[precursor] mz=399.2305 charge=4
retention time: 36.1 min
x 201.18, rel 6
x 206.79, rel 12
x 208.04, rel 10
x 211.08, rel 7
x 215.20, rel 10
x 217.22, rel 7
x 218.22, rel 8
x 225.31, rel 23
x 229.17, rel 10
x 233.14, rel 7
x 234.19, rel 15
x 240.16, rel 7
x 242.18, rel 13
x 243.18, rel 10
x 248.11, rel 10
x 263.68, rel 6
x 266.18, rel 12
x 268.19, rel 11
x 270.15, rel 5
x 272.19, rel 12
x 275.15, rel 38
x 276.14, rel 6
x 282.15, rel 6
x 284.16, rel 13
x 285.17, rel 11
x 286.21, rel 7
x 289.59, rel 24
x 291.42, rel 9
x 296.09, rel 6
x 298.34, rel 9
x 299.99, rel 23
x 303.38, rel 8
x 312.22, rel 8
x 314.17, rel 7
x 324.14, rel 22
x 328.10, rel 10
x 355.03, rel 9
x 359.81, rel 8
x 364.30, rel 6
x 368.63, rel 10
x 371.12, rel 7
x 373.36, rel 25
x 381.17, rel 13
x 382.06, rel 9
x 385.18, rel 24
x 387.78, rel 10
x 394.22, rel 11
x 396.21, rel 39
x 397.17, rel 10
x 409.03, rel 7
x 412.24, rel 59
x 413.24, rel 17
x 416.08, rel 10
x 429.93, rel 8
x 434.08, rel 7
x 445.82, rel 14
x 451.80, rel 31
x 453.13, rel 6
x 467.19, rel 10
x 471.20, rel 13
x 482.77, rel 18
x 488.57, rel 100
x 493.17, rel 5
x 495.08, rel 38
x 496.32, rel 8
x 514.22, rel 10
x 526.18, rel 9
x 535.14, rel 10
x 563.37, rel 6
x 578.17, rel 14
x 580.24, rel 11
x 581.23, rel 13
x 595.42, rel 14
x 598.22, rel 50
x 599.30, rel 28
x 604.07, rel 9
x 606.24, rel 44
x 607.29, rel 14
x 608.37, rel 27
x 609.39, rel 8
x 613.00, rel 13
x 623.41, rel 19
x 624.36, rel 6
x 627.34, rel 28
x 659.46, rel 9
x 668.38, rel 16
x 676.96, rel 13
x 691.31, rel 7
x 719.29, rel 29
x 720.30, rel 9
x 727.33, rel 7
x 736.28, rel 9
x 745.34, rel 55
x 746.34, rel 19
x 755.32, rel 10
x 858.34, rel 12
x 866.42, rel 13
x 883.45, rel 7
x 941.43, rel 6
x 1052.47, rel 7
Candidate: LQQRPLLFWHGAK
Match probability: 99%
Elemental formula: C76H116N22O16 | Theoretical neutral mass: 1592.8940 Da | Error: -0.7 ppm | Bond coverage: 10 of 12 | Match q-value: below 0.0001 | Protein: Putative esterase YitV (yitV, P70948) | Precursor neutral mass: 1592.893 Da | Stretches of unproven order: L1-Q2, A12-K13
Peak identities: y2 218.22, y3 275.15, y4 412.24, y4(2+) 206.79, y5 598.22, y6 745.34, y6(2+) 373.36, y7(2+) 429.93, y10(2+) 613.00, y11(2+) 676.96, y11(3+) 451.80, b2 242.18, b4(2+) 263.68, b5 623.41, b5(2+) 312.22, b6(2+) 368.63, y2-17 201.18, y4-18 394.22, y5-18 580.24, y5-17 581.23, b6-18(2+) 359.81, y4+i 413.24, b5+i 624.36, y6+i 746.34

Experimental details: Biological source: Bacillus subtilis subsp. subtilis NCIB 3610 = ATCC 6051 = DSM 10. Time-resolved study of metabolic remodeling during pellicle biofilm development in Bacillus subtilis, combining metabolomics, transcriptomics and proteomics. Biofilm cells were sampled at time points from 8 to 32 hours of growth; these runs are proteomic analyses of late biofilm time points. Recorded for this sample: strain: NCIB 3610; material: pellicle biofilm cells; time: 28 h. Digestion: trypsin. The data were collected using HCD fragmentation. Fragment m/z values are accurate only to about 0.5.